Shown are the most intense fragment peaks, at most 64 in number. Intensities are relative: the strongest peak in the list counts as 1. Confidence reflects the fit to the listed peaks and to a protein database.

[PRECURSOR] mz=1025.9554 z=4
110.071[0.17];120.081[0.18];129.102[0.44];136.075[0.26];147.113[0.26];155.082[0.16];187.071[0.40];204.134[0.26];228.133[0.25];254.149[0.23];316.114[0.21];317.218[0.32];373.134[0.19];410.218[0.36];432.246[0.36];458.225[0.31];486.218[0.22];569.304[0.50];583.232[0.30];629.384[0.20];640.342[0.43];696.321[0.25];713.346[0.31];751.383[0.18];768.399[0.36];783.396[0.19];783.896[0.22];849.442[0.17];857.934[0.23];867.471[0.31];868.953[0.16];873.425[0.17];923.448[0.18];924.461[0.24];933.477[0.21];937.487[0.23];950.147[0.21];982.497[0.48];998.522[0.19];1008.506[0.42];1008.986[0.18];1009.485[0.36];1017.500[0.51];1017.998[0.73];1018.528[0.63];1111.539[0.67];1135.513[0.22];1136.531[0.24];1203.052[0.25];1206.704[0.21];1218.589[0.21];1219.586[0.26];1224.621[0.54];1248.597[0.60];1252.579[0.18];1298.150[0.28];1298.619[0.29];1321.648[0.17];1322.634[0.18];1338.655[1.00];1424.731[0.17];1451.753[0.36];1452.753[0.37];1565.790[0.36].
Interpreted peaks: y1 +K (147.113) | y5 (629.384) | y15^2+ (857.934) | y16^2+ +M (923.448) | y21^2+ (1203.052) | y22^2+ +V (1252.579) | y1-18 (129.102) | y20-18^2+ (1136.531) | Imm-Y (136.075)
Best match: [Acetyl]-MMNNSNYSDASGLGLVDEADEMPSTEKDLAEDAPWKK
ID confidence: 60%
Other possibilities: none found
Measured neutral mass: 4099.792 Da

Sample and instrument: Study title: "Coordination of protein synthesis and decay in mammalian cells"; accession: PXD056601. The sample under study is from Mus musculus. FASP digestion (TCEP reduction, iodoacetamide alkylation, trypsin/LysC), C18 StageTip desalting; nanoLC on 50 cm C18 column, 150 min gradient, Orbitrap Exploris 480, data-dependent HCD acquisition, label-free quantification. Digest: trypsin. The instrument in this experiment was Orbitrap Exploris 480; ions were fragmented by HCD.